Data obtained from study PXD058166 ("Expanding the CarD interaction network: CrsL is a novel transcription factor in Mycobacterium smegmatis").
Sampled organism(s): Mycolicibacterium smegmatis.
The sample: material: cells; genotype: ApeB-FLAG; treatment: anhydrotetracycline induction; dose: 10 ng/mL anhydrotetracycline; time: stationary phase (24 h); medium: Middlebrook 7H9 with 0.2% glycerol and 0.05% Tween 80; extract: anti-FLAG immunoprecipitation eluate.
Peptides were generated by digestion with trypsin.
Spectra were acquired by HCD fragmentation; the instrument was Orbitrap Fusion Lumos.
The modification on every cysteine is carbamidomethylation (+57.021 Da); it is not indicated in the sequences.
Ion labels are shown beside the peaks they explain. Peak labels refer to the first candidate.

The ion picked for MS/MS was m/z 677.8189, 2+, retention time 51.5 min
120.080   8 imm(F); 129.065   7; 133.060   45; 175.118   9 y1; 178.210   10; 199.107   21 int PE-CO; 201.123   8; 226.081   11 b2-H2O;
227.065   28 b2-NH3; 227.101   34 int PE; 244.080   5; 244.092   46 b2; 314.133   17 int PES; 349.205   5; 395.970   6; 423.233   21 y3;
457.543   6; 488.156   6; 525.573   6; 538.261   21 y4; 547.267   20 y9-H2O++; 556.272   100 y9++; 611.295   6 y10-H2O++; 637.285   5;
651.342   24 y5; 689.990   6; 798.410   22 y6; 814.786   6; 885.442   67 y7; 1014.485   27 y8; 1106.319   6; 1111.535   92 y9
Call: DQPESFIDFTR 0.99
Calculated mass: 1353.6201 Da; Share of listed intensity explained: 82%; Observed mass: 1353.623 Da; Order taken from the database: D1-Q2, F9-T10